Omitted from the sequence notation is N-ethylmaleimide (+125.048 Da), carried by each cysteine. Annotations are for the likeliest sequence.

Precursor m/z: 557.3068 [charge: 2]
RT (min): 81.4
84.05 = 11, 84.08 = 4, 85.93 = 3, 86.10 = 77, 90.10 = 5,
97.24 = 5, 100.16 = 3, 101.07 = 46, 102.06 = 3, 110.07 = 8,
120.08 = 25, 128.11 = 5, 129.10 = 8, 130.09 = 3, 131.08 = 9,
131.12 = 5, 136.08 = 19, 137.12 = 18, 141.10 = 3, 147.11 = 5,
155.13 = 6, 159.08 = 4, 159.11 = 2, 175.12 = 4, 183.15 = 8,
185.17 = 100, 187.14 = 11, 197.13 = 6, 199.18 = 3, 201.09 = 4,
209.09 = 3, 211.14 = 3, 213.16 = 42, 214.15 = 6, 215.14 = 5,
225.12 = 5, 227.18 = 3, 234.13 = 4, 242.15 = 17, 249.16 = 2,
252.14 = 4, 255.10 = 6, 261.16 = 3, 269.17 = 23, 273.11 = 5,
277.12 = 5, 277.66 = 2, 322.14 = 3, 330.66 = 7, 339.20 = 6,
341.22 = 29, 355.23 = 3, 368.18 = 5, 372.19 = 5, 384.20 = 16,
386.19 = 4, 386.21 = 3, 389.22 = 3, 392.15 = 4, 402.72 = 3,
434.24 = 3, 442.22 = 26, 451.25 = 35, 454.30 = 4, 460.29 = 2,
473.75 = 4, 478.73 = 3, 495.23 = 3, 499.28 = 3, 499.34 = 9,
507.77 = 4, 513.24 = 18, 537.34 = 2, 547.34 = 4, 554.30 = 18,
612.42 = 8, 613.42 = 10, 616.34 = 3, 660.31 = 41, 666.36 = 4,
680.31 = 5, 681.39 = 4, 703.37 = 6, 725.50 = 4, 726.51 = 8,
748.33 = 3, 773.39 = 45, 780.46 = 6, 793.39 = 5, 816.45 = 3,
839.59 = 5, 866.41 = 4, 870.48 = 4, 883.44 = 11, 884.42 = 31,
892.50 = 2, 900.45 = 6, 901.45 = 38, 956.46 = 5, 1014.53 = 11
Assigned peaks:
- y1, 155.13
- y2, 269.17
- y3, 384.20
- y4, 513.24
- y5, 660.31
- y5^2+, 330.66
- y6, 773.39
- y7, 901.45
- y8, 1014.53
- y8^2+, 507.77
- b2, 213.16
- b3, 341.22
- b4, 454.30
- y1-H2O, 137.12
- y2-NH3, 252.14
- y4-H2O, 495.23
- y7-H2O, 883.44
- y7-NH3, 884.42
- y7-H2O^2+, 442.22
- a2, 185.17
- int(LQ-CO), 214.15
- int(LQ), 242.15
- int(LF), 261.16
- int(FE), 277.12
- int(LQL), 355.23
- int(QLF), 389.22
- int(FED), 392.15
- immonium E-H2O, 84.05
- immonium L/I, 86.10
- immonium Q, 101.07
- immonium E, 102.06
- immonium F, 120.08
Putative peptide: VLQLFEDNK[Label:13C(6)15N(2)]
Assignment confidence: 99%
Calculated monoisotopic mass: 1112.5957 Da
Precursor error: +3.0 ppm
Matched intensity: 65%
Bonds covered: 8 of 8
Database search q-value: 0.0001
Neutral mass: 1112.599 Da
Order taken from the database: none

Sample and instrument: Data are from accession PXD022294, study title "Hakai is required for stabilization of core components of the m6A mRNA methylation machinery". The biological material was derived from Drosophila melanogaster. Proteins were subjected to digestion with trypsin. How were the spectra acquired? On Q Exactive Plus, using HCD.